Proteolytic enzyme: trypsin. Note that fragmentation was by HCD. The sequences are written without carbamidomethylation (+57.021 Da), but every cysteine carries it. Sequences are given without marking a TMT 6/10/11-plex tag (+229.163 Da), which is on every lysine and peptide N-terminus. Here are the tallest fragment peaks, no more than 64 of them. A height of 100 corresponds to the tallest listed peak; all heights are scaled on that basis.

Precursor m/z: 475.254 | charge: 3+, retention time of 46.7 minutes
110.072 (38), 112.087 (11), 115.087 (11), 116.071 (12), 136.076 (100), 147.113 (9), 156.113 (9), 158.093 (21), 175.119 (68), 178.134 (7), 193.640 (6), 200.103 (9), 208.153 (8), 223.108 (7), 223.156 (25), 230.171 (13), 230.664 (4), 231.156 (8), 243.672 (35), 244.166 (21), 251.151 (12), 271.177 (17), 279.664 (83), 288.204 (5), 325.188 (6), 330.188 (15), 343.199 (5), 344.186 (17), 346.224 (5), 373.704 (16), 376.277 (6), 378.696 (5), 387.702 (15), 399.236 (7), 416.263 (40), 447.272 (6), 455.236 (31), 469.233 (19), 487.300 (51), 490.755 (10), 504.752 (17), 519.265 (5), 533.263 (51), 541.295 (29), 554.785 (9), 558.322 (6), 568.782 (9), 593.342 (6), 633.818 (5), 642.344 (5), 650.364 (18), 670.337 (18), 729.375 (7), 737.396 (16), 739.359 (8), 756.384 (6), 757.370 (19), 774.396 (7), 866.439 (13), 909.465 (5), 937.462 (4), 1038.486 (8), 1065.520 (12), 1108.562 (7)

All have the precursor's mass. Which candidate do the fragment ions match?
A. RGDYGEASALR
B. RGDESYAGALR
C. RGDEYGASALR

B
Matched b and y fragment ions: 10 for A, 20 for B and 12 for C.

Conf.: 0.99
Marked peaks: 175.119 [y1]; 288.204 [y2]; 416.263 [y4]; 487.300 [y5]; 650.364 [y6]; 737.396 [y7]; 866.439 [y8]; 1038.486 [y10]; 193.640 [b1^2]; 558.322 [b3]; 279.664 [b3^2]; 344.186 [b4^2]; 774.396 [b5]; 387.702 [b5^2]; 937.462 [b6]; 469.233 [b6^2]; 504.752 [b7^2]; 1065.520 [b8]; 533.263 [b8^2]; 568.782 [b9^2]; 158.093 [y1-NH3]; 271.177 [y2-NH3]; 399.236 [y4-NH3]; 541.295 [b3-NH3]; 670.337 [b4-NH3]; 756.384 [b5-H2O]; 757.370 [b5-NH3]; 378.696 [b5-H2O^2]; 909.465 [a6]; 200.103 [AGA internal]; 112.087 [imm. R-NH3]; 136.076 [imm. Y]; 230.171 [intact tag]